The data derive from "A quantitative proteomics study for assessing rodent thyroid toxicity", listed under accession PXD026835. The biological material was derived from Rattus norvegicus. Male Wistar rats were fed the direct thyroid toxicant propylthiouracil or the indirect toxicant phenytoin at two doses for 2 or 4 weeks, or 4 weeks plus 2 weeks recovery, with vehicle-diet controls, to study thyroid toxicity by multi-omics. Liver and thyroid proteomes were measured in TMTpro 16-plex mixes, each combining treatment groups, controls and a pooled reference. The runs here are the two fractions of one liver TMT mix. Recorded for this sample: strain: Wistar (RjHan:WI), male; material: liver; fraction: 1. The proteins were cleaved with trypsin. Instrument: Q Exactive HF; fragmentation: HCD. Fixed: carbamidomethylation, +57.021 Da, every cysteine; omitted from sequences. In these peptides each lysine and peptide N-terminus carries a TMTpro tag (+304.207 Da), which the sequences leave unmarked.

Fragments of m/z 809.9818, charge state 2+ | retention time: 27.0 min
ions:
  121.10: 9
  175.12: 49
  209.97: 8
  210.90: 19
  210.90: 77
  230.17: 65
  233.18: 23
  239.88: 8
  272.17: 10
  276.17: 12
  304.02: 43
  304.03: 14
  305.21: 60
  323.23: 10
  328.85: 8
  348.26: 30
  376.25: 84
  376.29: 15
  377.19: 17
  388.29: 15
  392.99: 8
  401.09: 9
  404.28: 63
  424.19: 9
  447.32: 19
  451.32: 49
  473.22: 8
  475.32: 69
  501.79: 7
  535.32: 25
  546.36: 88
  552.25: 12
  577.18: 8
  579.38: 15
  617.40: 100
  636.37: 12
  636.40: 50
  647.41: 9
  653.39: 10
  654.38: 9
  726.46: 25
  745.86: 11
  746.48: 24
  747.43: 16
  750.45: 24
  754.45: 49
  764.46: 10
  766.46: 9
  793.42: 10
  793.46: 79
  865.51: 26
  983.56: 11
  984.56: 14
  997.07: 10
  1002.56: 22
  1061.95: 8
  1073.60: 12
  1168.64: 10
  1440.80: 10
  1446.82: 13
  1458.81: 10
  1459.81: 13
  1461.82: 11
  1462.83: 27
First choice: AVAAHTQGQK (very strong, 99%)
Modifications: only the fixed ones
Share of listed intensity explained: 48%
Cleavages seen: 9 of 9
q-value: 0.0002
Source protein: C-type lectin domain family 4 member F (Clec4f, P10716)
Organism: Rattus norvegicus
Peak assignments: cleaved tag = 305.21, a(1) = 348.26, b(1) = 376.25, int HTQG = 424.19, a(2) = 447.32, y(1) = 451.32, b(2) = 475.32, y(6) 2+ = 501.79, b(3) = 546.36, y(2) = 579.38, b(4) = 617.40, y(3) = 636.40, a(5) = 726.46, y(4)-NH3 = 747.43, b(5) = 754.45, y(4) = 764.46, y(5) = 865.51, b(7) = 983.56, y(6)-H2O = 984.56, y(6) = 1002.56, y(7) = 1073.60, b(9) = 1168.64